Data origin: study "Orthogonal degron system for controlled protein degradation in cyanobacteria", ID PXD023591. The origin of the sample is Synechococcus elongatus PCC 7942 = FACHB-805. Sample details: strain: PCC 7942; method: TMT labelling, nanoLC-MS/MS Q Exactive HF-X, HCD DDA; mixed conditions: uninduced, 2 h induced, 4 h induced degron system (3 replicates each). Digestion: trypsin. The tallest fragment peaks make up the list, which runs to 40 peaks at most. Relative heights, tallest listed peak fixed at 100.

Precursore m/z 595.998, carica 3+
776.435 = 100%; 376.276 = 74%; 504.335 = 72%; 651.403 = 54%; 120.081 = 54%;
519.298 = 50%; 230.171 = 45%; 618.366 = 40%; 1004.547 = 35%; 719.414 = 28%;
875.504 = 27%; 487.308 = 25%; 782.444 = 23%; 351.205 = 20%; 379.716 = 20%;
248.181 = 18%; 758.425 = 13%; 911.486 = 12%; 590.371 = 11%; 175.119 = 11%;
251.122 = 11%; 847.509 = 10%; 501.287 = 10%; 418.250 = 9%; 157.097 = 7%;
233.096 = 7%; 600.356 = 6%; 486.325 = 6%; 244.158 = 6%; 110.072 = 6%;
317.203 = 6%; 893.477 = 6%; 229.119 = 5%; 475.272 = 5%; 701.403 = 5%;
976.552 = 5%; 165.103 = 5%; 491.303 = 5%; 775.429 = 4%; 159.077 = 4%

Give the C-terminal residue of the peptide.
Lysine [K].

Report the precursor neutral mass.
The m/z less the proton mass (1.00728), all multiplied by 3, is 1784.972 Da.

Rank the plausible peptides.
(tmt)-STTVTGVEMFQK(tmt)
Chance of being right: 99%

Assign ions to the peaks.
120.08 = F immonium; 157.10 = int(GV); 159.08 = int(TG); 229.12 = int(VE); 230.17 = whole tag; 244.16 = y2-NH3++; 317.20 = b1; 376.28 = y1; 418.25 = b2; 486.33 = y2-H2O; 487.31 = y2-NH3; 491.30 = a3; 501.29 = b3-H2O; 504.34 = y2; 519.30 = b3; 590.37 = a4; 600.36 = b4-H2O; 618.37 = b4; 651.40 = y3; 701.40 = b5-H2O; 719.41 = b5; 758.43 = b6-H2O; 776.44 = b6; 782.44 = y4; 847.51 = a7; 875.50 = b7; 893.48 = y5-H2O; 911.49 = y5; 976.55 = a8; 1004.55 = b8